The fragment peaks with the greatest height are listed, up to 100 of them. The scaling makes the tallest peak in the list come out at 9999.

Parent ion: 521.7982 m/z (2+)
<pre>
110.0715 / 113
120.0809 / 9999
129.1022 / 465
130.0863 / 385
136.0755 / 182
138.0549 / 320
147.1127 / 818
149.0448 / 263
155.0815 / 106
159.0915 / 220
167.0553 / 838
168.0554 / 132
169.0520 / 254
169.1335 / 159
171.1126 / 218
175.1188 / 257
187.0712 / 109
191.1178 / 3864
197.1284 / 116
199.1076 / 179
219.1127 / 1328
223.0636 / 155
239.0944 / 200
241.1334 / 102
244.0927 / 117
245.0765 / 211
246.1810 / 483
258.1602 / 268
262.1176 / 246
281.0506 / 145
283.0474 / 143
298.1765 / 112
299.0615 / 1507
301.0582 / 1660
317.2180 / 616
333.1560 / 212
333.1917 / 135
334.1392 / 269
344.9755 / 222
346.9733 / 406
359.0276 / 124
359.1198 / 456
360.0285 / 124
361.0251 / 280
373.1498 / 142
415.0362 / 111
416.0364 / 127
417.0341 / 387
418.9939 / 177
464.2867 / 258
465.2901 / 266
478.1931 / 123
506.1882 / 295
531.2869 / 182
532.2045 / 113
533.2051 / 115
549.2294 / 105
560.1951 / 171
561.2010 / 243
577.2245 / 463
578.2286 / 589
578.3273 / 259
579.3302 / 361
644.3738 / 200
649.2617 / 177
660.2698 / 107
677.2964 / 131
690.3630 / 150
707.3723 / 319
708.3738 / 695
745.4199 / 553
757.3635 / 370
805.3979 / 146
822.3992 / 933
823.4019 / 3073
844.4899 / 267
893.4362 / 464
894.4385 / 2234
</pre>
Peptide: TPVTILNER 90%
Mods: none; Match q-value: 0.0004; Protein's organism: Phaffia rhodozyma; Measured neutral mass: 1041.582 Da; Stretches of unproven order: T1-P2, L6-E8
Fragment matches: 171.1126 is a2, 175.1188 is y1, 199.1076 is b2, 298.1765 is b3, 531.2869 is y4, 644.3738 is y5, 745.4199 is y6, 844.4899 is y7
Likely co-fragmented peptide: FADENFAVK, 2+, precursor 520.76. Ions: 147.1127 is y1, 219.1127 is b2, 246.1810 is y2, 317.2180 is y3, 334.1392 is b3, 464.2867 is y4, 577.2245 is b5, 578.3273 is y5, 707.3723 is y6, 822.3992 is y7, 893.4362 is y8

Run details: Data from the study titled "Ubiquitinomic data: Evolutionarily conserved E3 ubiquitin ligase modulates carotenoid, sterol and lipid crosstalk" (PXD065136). Source species: Phaffia rhodozyma. Conditions of this sample: strain: CBS 6938; material: cells; time: 12 h culture; extract: K-ε-GG ubiquitin remnant peptide enrichment. Digestion enzyme: trypsin. Peptides were fragmented with HCD and the spectra were recorded on Q Exactive HF-X.